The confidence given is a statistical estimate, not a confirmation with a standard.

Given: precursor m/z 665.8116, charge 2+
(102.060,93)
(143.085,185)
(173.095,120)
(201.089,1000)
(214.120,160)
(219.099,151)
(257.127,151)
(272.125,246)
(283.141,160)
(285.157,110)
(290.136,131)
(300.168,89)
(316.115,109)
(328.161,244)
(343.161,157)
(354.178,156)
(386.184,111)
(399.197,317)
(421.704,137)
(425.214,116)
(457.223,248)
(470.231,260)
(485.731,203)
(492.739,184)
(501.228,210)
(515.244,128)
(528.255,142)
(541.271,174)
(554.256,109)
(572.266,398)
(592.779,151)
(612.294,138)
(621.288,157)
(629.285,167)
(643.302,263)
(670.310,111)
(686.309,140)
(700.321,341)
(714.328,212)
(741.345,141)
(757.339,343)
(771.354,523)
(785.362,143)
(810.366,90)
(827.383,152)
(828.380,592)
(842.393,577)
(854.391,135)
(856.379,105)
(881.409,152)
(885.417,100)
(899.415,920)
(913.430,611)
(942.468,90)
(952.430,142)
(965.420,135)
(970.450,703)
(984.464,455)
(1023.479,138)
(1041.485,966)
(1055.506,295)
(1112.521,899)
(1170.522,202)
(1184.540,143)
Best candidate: GKDEAAGGAAAAAAEA
ID confidence: 99%
Molecular formula: C53H87N17O23 | Calculated monoisotopic mass: 1329.6161 Da | Precursor mass error: -5.6 ppm | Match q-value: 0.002 | Protein: Myristoylated alanine-rich C-kinase substrate (MARCKS, P29966) | Position in protein: 192-207 | Protein's organism: Homo sapiens | Observed mass: 1329.609 Da | Order not shown by the fragments: G1-A5
Ion assignments: 201.089 = y2-H2O | 1041.485 = b13 | 899.415 = b11 | 1112.521 = b14 | 970.450 = b12 | 828.380 = b10 | 572.266 = b6 | 757.339 = b9 | 272.125 = y3-H2O | 501.228 = b5 | 485.731 = b12++ | 629.285 = b7 | 214.120 = AAA internal | 283.141 = b3-H2O | 343.161 = y4-H2O | 621.288 = b15++ | 881.409 = b11-H2O | 219.099 = y2 | 257.127 = AAGG internal | 952.430 = b12-H2O | 741.345 = y10-H2O | 686.309 = b8 | 1023.479 = b13-H2O | 612.294 = b15-H2O++ | 290.136 = y3 | 285.157 = AAAA internal | 316.115 = DEA internal | 554.256 = b6-H2O | 810.366 = b10-H2O | 942.468 = a12

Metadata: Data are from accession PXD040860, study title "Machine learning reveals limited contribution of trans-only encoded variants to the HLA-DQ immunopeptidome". Source organism: Homo sapiens. Sample conditions: run type: fraction series; strain: IHW09090; material: HLA-homozygous B lymphoblastoid cells; medium: RPMI with 15% fetal bovine serum and sodium pyruvate; extract: HLA-DQ-bound peptides (SPVL3 antibody affinity eluate); fraction: RP-HPLC fraction 15. These are peptides measured without any protease digest. MS instrument: TripleTOF 5600.